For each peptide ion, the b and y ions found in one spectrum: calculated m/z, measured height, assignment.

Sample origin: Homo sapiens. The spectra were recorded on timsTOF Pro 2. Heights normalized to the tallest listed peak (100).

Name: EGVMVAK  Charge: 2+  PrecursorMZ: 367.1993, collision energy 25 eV
218.150/66 (y2);
286.140/59 (b3);
317.218/88 (y3);
448.259/88 (y4);
547.327/54 (y5);
604.349/100 (y6)

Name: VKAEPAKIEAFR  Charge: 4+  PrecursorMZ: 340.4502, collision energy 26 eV
322.187/39 (y2);
393.224/100 (y3);
428.250/35 (b4);
466.272/66 (y8 2+);
522.267/48 (y4);
635.351/52 (y5);
763.446/62 (y6);
834.483/94 (y7);
931.536/20 (y8)

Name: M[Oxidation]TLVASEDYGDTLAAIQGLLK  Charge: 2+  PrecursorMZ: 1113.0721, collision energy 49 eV
362.174/86 (b3);
430.302/45 (y4);
461.243/67 (b4);
532.280/100 (b5);
558.361/63 (y5);
619.312/8 (b6);
671.445/39 (y6);
742.482/42 (y7);
748.355/69 (b7);
813.519/47 (y8);
863.382/40 (b8);
926.603/46 (y9);
1026.445/33 (b9);
1027.651/16 (y10);
1142.678/23 (y11);
1198.493/28 (b11);
1199.699/26 (y12);
1362.763/21 (y13);
1412.625/63 (b13);
1477.790/23 (y14);
1554.699/43 (b15);
1606.832/31 (y15);
1693.864/52 (y16)